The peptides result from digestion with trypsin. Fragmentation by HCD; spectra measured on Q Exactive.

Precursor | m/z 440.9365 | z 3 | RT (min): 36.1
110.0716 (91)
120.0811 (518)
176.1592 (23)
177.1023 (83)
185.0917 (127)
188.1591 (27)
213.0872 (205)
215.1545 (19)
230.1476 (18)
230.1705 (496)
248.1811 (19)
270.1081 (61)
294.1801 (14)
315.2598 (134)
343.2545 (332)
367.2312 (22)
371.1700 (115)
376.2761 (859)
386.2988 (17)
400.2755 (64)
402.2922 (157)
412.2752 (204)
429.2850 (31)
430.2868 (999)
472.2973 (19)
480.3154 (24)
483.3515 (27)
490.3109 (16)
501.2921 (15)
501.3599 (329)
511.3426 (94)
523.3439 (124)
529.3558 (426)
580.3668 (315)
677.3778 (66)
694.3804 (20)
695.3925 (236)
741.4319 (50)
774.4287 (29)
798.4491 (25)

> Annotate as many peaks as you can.
376.2761 (y1), 523.3439 (y2), 580.3668 (y3), 695.3925 (y4), 343.2545 (b1), 430.2868 (b2), 529.3558 (b3), 741.4319 (b5), 798.4491 (b6), 677.3778 (y4-H2O), 774.4287 (y5-H2O), 412.2752 (b2-H2O), 511.3426 (b3-H2O), 315.2598 (a1), 402.2922 (a2), 501.3599 (a3), 185.0917 (int(PD-CO)), 213.0872 (int(PD)), 270.1081 (int(PDG)), 120.0811 (imm(F)), 230.1705 (tag ion)

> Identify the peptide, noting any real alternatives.
[+229.1629]-LSVPDGFK[+229.1629] 99%

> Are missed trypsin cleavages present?
Count: 0.

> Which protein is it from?
Band 3 anion transport protein (SLC4A1, P02730), residues 632 to 639.